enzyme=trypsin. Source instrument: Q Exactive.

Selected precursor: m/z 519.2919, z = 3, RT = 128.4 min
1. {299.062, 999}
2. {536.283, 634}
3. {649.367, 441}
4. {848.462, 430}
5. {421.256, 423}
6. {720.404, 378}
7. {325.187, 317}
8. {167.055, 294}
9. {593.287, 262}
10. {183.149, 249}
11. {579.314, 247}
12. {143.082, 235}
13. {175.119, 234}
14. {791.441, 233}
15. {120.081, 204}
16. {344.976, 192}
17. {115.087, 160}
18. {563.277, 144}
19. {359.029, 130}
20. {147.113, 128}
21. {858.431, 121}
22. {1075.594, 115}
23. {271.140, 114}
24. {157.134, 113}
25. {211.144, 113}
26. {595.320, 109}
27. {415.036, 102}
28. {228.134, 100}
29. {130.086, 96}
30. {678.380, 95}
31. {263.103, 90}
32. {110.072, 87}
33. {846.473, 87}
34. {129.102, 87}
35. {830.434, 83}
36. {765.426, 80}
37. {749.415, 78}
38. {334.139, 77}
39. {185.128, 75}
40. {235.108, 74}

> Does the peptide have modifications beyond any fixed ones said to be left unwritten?
No, there is none to report.

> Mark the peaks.
y(1): 175.119
y(3): 421.256
y(4): 536.283
y(5): 649.367
y(5)++: 325.187
y(6): 720.404
y(7): 791.441
y(8): 848.462
y(10): 1075.594
b(2): 143.082
b(3): 271.140
b(6): 595.320
b(8): 765.426
a(2): 115.087
AL-CO internal: 157.134
PI-CO internal: 183.149
AL internal: 185.128
PI internal: 211.144
IN internal: 228.134
DF-CO internal: 235.108
DF internal: 263.103
immonium F: 120.081

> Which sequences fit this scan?
AAQPINLGAALDFVR, 99%

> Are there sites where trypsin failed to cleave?
Missed sites: 0.